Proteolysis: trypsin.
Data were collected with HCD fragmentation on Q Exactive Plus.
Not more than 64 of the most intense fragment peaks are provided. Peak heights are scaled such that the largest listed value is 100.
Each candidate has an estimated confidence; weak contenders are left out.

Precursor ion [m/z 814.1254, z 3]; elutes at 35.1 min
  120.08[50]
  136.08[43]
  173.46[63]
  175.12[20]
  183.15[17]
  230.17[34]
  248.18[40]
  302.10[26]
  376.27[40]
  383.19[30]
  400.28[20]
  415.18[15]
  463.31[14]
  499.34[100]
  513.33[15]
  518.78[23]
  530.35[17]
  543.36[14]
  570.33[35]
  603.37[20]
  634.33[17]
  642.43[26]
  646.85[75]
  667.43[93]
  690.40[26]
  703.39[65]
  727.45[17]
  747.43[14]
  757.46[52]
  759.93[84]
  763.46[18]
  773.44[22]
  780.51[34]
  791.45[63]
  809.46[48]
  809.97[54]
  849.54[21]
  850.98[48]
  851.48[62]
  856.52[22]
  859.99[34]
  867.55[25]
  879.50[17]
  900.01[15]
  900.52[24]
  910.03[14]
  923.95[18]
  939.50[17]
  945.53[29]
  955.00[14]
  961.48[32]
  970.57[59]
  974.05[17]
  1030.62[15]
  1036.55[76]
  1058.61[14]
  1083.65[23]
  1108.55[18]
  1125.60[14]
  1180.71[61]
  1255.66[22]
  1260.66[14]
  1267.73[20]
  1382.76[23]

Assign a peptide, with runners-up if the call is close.
(tmt)-M(ox)LLSTPGIDSPLNVDVAALLR, almost certain

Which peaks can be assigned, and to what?
175.12 [y1 +R], 543.36 [y5], 642.43 [y6 +V], 757.46 [y7 +D], 856.52 [y8 +V], 970.57 [y9 +N], 1083.65 [y10 +L], 1180.71 [y11 +P], 1267.73 [y12 +S], 1382.76 [y13 +D], 603.37 [b3 +(tmt)-M(ox)LL], 690.40 [b4 +S], 791.45 [b5 +T], 945.53 [b7 +PG], 1058.61 [b8 +I], 1260.66 [b10 +DS], 727.45 [b5-64], 773.44 [b5-18], 763.46 [a5], 1030.62 [a8], 383.19 [internal-PGID], 230.17 [tag ion]